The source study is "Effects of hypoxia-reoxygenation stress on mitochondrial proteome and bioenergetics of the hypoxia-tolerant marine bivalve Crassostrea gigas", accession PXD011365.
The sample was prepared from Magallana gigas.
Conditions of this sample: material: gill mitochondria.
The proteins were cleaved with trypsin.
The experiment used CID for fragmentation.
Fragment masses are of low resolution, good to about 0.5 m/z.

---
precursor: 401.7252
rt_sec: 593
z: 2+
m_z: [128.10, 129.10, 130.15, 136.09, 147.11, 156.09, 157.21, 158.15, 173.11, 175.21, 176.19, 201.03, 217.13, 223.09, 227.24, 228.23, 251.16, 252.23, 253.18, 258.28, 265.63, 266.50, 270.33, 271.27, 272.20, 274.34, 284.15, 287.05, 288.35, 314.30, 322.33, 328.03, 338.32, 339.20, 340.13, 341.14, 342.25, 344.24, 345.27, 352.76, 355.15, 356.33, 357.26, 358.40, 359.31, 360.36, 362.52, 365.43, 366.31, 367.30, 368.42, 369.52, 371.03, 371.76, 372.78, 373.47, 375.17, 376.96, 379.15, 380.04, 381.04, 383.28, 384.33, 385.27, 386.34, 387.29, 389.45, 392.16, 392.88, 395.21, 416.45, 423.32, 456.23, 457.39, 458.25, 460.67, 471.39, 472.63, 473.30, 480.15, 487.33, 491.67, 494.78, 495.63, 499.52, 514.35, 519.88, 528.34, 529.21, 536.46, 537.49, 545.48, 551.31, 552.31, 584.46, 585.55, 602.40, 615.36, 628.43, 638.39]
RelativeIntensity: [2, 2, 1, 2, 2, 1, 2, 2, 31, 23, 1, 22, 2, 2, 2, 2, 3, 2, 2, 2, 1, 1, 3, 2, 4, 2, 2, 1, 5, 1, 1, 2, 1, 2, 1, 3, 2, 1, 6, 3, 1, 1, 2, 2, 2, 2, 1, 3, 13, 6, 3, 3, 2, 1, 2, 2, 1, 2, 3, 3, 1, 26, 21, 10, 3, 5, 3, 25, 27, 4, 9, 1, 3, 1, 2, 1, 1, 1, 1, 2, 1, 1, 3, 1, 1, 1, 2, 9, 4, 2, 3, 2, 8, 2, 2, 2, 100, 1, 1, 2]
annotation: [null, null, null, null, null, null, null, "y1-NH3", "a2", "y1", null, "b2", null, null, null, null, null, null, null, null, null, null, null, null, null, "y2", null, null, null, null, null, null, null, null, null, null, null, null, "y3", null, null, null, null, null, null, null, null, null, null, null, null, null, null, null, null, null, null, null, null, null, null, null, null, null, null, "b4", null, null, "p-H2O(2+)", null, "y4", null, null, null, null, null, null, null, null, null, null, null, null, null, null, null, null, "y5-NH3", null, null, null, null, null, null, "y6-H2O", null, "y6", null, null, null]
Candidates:
1. SIGEAAVR - 0.99
PTMs: none | Formula: C33H59N11O12 | Cleavages seen: 5 of 7 | Measured neutral mass: 801.436 Da | Order not shown by the fragments: S1-I2, G3-E4